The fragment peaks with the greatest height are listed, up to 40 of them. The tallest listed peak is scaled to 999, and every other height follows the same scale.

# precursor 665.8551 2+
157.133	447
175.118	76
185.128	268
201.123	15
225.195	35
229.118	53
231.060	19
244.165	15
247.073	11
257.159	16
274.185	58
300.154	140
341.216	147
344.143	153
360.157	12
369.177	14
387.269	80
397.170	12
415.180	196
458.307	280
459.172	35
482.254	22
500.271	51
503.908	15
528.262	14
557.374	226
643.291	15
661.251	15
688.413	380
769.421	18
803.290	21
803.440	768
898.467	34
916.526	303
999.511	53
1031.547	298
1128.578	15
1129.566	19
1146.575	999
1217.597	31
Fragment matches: 244.165 = y2 +PK, 341.216 = y3 +P, 769.421 = y6 +WIE, 898.467 = y7 +E, 999.511 = y8 +T, 1146.575 = y9 +F, 185.128 = b2 +IA, 1128.578 = y9-H2O, 157.133 = a2
Sequences that fit:
1) IAFTEWIEPPK 99%
Mods: none
Elemental formula: C65H95N13O17
Matched intensity: 37%
Cleavages seen: 6 of 10
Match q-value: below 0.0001
Protein match: SWI/SNF-related matrix-associated actin-dependent regulator of chromatin subfamily A member 5 (SMARCA5, O60264)
Organism: Homo sapiens
Observed mass: 1329.696 Da
Stretches of unproven order: I1-A2, W6-E8, P10-K11

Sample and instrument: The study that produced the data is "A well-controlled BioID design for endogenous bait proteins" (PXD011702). Derived from Homo sapiens. HCT116 cells, doxorubicin 1 µM and biotin 50 µM for 24 h, RIPA lysis, streptavidin bead enrichment of biotinylated proteins, on-bead trypsin digestion, label-free LC-MS/MS on Q Exactive (HCD). The sample: strain: HCT116; material: cells; treatment: doxorubicin and biotin; dose: doxorubicin 1 µM; biotin 50 µM; time: 24 h; medium: McCoy's 5A with dialyzed FBS; extract: streptavidin enrichment of biotinylated proteins. The proteins had been digested by trypsin. Instrument = Q Exactive. Processing: isotope clusters collapsed and converted to charge 1; other peaks left as measured.